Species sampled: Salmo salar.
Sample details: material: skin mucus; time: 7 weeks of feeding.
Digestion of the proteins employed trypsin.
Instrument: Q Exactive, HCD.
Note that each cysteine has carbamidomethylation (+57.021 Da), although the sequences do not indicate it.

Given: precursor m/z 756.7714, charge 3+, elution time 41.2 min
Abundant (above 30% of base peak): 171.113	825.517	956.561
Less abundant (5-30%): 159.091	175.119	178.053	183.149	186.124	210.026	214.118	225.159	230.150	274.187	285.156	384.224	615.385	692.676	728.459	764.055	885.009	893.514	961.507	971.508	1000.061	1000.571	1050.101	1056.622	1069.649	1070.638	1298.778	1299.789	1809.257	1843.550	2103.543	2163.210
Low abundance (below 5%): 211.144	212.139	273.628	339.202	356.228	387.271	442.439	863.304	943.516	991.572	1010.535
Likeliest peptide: VAVNVEETKTKLMPIVEIVR
How sure: secure
Modifications: none
Chemical formula: C101H178N26O30S
Calculated mass: 2267.2923 Da
Matched intensity: 69%
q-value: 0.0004
Precursor neutral mass: 2267.292 Da
Residues the ladder does not order: V1-A2, E6-K9, T10-K11, V16-E17
What each peak is: 171.113 b(2) | 175.119 y(1) | 183.149 int(PI-CO) | 186.124 int(VN-CO) | 211.144 int(PI) | 212.139 int(TK-H2O) | 214.118 int(VN) | 230.150 int(TK) | 274.187 y(2) | 285.156 int(AVN) | 356.228 y(6)-NH3++ | 384.224 b(4) | 387.271 y(3) | 615.385 y(5) | 728.459 y(6) | 825.517 y(7) | 893.514 y(15)++ | 956.561 y(8) | 1000.061 y(17)++ | 1000.571 y(17)++ 13C | 1069.649 y(9) | 1298.778 y(11)